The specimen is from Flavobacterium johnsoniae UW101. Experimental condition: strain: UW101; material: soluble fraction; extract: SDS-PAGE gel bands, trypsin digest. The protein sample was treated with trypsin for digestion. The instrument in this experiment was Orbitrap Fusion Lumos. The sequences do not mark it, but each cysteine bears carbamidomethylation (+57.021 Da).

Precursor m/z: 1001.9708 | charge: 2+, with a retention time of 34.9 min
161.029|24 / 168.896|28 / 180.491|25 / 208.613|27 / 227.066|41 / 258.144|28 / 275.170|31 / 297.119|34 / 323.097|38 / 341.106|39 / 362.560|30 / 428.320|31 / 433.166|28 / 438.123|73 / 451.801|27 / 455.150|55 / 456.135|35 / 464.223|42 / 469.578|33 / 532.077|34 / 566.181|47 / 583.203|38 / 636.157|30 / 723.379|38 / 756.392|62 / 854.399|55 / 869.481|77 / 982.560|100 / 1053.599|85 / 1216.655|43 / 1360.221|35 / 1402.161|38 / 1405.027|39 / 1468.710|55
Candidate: EDNNQADYAIIH[+15.9949]NTLQK
Confidence in the match: 35%
Observed mass: 2001.927 Da
Marked peaks:
- 227.07: b2-H2O
- 258.14: y2-NH3
- 275.17: y2
- 341.11: b3-H2O
- 455.15: b4-H2O
- 456.14: b4-NH3
- 583.20: b5-H2O
- 756.39: y6
- 869.48: y7
- 982.56: y8
- 1053.60: y9
- 1216.66: y10